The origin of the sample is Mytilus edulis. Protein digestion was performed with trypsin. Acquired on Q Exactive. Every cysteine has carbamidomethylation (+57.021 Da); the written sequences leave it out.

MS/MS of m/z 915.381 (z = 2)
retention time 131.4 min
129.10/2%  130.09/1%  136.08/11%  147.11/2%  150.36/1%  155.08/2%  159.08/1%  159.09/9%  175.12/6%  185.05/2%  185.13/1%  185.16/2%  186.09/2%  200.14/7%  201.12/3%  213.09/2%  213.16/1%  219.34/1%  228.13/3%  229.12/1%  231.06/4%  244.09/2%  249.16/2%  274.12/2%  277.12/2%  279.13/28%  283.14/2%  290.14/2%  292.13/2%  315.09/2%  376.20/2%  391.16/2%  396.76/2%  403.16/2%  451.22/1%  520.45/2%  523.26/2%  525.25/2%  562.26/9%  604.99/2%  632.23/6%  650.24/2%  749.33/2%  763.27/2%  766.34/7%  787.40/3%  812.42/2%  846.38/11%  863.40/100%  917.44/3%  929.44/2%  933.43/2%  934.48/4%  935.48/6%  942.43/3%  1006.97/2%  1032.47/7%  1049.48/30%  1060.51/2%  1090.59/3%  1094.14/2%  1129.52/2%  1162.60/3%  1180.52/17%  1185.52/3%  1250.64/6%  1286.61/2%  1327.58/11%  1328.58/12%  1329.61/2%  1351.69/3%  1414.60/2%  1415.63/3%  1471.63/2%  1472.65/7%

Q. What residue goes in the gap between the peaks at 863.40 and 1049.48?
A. The distance between the peaks is 186.08, which fits the residue mass of tryptophan (W), 186.08.

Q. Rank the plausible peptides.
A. DDQGSFMWPGFGENSR
Match confidence: 99%

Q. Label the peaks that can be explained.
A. 175.12 = y1, 376.20 = y3, 562.26 = y5, 766.34 = y7, 863.40 = y8, 1049.48 = y9, 525.25 = y9^2, 1180.52 = y10, 1327.58 = y11, 1414.60 = y12, 1471.63 = y13, 231.06 = b2, 650.24 = b6, 749.33 = y7-NH3, 846.38 = y8-NH3, 1032.47 = y9-NH3, 632.23 = b6-H2O, 763.27 = b7-H2O, 155.08 = internal PG, 186.09 = internal QG, 244.09 = internal DQ, 159.09 = immonium W, 1328.58 = y11 isotope

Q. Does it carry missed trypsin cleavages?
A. It has none.

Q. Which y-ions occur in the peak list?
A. y1, y3, y5, y7, y8, y9, y10, y11, y12 and y13.

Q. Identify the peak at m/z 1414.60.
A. mz=1414.60; ion=y12; description=the last 12 residues (SFMWPGFGENSR), charge 1+

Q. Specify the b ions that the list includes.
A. b2 and b6.